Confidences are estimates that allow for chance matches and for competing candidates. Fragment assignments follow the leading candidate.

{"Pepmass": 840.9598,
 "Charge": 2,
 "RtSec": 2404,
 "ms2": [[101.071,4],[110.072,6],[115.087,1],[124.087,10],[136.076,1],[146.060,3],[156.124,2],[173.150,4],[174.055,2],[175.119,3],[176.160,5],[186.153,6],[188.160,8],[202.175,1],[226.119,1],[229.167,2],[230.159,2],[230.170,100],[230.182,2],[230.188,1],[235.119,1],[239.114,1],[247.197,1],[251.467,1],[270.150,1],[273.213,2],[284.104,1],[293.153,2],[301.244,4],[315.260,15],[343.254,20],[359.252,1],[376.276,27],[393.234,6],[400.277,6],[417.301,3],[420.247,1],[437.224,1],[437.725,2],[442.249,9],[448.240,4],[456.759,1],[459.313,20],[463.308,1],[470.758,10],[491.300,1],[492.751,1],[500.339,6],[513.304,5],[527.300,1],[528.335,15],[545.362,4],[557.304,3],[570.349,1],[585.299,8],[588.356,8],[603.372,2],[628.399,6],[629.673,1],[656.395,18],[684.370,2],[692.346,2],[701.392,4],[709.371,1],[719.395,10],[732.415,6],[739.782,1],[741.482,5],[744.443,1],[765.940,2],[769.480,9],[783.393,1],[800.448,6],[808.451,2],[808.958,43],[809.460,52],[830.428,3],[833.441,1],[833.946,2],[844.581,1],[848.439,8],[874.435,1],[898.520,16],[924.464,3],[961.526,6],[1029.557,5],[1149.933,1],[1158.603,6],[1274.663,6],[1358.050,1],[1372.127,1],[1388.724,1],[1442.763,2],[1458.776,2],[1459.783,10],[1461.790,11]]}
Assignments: {"y1 +K(tmt)": 376.276, "y4 +MEM(ox)": 783.393, "b1 +(tmt)-I": 343.254, "b2 +G": 400.277, "b3 +Q": 528.335, "b4 +Q": 656.395, "b5 +I": 769.480, "b6 +E": 898.520, "b7 +M": 1029.557, "b8 +E": 1158.603, "y1-NH3": 359.252, "y2-CH4SO": 459.313, "y3-CH4SO": 588.356, "y4-CH4SO": 719.395, "y5-CH4SO": 848.439, "y6-CH4SO": 961.526, "y9-CH4SO": 1274.663, "a1": 315.260, "a3": 500.339, "a4": 628.399, "a5": 741.482, "prec-CH4SO²⁺": 808.958, "imm(Q)": 101.071, "whole tag": 230.170, "prec-CH4SO²⁺ iso1": 809.460}
Interpretation: (tmt)-IGQQIEMEM(ox)K(tmt)
Match confidence: 99%
Chemical formula: C66[13C]8H127N15[15N]2O22S2; Calculated mass: 1679.8992 Da; Precursor error: +3.5 ppm; Share of listed intensity explained: 67%; Bond coverage: 9 of 9

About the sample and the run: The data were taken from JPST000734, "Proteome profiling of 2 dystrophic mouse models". organism=Mus musculus. Conditions of this sample: strain: C57BL/6 background; material: tibialis anterior muscle; health: mixed: healthy and Duchenne muscular dystrophy models; time: 16 weeks of age; multiplexed genotypes: wild type, mdx, mdx52 (3 mice each); fraction: IEF fraction 60. Digestion: trypsin. The peptide ions were fragmented by HCD; the mass spectrometer was Q Exactive.